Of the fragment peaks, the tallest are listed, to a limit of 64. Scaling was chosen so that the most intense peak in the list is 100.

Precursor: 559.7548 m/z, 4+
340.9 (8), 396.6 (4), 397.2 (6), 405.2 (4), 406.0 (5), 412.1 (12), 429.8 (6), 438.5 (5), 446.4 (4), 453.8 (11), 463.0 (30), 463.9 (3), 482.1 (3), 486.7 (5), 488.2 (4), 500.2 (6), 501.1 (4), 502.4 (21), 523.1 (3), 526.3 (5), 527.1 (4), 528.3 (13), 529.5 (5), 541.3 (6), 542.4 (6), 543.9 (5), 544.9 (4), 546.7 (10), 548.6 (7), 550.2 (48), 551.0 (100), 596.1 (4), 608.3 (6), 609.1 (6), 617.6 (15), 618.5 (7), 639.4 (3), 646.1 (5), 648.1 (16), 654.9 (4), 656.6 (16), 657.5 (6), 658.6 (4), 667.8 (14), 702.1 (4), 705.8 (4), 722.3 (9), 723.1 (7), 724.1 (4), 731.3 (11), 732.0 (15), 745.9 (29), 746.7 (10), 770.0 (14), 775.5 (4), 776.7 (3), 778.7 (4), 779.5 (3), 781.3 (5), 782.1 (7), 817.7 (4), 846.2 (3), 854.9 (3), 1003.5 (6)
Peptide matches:
* GGGHHSFEDAHTPMLQMYSK[Label:13C(6)]	likely
Observed mass: 2234.990 Da
Annotation: b12 3+ 412.1, y7 2+ or b9-H2O 2+ 453.8, b9 2+ 463.0, y8 2+ 502.4, b12 2+ 617.6, y11-H2O 2+ 648.1, b14-H2O 2+ 722.3, b14 2+ 731.3, y13-H2O 2+ 770.0, y6 775.5, y8 1003.5

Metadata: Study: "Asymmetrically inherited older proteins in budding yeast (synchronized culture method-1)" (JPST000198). The analysed material came from Saccharomyces cerevisiae. Sample details: material: mother cells; treatment: alpha-factor synchronization; time: one cell cycle after G1 release; fraction: fraction 15. Enzymatic digestion was performed using trypsin. Recorded on LTQ Orbitrap. Low-resolution MS/MS; allow 0.5 m/z on fragment masses.